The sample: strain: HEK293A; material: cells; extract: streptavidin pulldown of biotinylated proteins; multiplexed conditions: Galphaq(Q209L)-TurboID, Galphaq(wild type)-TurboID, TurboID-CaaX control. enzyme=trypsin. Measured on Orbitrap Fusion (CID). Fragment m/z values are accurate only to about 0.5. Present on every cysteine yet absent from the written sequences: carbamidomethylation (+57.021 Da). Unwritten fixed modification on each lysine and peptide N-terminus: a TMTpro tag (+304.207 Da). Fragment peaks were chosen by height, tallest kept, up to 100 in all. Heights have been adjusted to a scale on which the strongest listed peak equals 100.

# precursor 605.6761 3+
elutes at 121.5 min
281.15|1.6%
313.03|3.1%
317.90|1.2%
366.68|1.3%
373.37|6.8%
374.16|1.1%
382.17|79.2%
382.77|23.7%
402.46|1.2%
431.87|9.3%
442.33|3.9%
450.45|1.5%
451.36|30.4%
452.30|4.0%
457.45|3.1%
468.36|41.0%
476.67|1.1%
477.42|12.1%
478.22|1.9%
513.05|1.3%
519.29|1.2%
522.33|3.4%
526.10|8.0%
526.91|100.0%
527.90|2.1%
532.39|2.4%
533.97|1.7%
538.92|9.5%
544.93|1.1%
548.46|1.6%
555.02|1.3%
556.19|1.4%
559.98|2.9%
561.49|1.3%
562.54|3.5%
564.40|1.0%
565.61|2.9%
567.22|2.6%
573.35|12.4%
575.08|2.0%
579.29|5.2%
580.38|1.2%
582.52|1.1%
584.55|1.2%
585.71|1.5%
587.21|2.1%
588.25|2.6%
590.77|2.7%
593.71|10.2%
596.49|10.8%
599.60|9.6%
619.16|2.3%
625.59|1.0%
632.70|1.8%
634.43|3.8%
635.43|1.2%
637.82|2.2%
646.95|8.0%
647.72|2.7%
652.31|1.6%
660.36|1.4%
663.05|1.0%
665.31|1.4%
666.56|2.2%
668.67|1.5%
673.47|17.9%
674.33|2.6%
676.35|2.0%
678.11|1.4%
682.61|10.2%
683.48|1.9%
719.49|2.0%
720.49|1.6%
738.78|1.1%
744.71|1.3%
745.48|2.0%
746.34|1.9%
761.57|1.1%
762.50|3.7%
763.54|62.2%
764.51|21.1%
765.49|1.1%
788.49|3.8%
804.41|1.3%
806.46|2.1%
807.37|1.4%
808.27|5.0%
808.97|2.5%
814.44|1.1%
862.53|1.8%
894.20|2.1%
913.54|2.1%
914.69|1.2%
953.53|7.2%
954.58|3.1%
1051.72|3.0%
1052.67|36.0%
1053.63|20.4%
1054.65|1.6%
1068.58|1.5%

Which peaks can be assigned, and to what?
[(451.36, "y(1) +K"), (666.56, "y(3) +SQ"), (763.54, "y(4) +P"), (382.17, "y(4)^2"), (431.87, "y(5)^2 +V"), (719.49, "b(4)"), (806.46, "b(5) +S"), (953.53, "b(6) +F"), (477.42, "b(6)^2"), (1052.67, "b(7) +V"), (526.91, "b(7)^2"), (596.49, "y(8)-H2O^2"), (788.49, "b(5)-H2O"), (468.36, "b(6)-H2O^2"), (452.30, "y(1) M+1"), (764.51, "y(4) M+1"), (807.37, "b(5) M+1"), (954.58, "b(6) M+1"), (1053.63, "b(7) M+1")]

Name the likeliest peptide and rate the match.
DDALSFVPSQK 0.99

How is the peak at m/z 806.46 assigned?
The signal at m/z 806.46 corresponds to b(5), namely the first 5 residues (DDALS), charge 1+.